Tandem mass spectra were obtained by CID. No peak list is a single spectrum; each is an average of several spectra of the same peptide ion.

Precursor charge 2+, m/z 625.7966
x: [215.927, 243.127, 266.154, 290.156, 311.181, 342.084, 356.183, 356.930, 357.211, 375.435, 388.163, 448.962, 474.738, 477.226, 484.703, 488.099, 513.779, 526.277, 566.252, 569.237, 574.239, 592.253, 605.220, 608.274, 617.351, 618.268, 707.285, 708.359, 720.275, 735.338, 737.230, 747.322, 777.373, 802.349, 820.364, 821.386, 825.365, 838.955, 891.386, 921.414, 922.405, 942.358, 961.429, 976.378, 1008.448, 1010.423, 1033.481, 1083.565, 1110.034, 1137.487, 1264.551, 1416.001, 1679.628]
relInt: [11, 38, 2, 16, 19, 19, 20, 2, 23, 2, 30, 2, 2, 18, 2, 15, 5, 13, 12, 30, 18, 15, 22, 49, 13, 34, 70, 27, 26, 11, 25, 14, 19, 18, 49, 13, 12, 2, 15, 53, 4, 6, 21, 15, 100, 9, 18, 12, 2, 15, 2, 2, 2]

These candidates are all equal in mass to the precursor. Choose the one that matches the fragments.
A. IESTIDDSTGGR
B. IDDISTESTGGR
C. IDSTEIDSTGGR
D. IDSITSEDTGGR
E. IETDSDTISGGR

Candidate A, IESTIDDSTGGR.

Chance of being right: 99%
Peak labels: 243.127 (b2); 477.226 (y5); 526.277 (b5-H2O); 569.237 (y11 2+); 574.239 (y6-H2O); 592.253 (y6); 707.285 (y7); 802.349 (y8-H2O); 820.364 (y8); 921.414 (y9); 922.405 (y9 13C); 1008.448 (y10); 1137.487 (y11)